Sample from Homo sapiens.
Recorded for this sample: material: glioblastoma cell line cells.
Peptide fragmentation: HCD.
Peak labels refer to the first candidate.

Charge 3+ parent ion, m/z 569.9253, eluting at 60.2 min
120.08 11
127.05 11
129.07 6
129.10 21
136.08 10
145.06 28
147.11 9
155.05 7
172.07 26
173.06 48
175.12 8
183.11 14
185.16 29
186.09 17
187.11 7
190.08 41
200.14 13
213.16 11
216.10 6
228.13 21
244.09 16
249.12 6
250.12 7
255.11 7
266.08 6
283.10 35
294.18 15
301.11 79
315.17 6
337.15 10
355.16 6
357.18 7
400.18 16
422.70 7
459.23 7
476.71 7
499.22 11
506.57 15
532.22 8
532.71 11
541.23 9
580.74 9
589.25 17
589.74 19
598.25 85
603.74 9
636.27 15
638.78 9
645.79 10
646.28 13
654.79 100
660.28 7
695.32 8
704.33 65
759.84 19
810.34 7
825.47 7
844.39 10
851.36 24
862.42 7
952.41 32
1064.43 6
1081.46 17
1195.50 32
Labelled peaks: {"499.22": "y4", "636.27": "y5", "851.36": "y7", "952.41": "y8", "476.71": "y8^2+", "1081.46": "y9", "541.23": "y9^2+", "1195.50": "y10", "598.25": "y10^2+", "654.79": "y11^2+", "704.33": "y12^2+", "173.06": "b2", "301.11": "b3", "400.18": "b4", "1064.43": "y9-NH3", "589.25": "y10-H2O^2+", "589.74": "y10-NH3^2+", "645.79": "y11-H2O^2+", "646.28": "y11-NH3^2+", "695.32": "y12-H2O^2+", "759.84": "y13-NH3^2+", "155.05": "b2-H2O", "283.10": "b3-H2O", "145.06": "a2", "185.16": "VI-CO internal", "186.09": "GQ internal", "200.14": "QV-CO internal", "213.16": "VI internal", "216.10": "SQ internal", "228.13": "QV internal", "244.09": "NE internal", "357.18": "INE internal"}
What it could be:
* DGQVINETSQHHDDL, probability 99%
Mods: none; Calculated mass: 1706.7496 Da; Backbone bonds with an ion: 9 of 14; Protein match: Vimentin (VIM, P08670); Location: 451-465; Taxon: Homo sapiens; Measured neutral mass: 1706.754 Da; Residues the ladder does not order: D1-G2, S9-Q10, H12-L15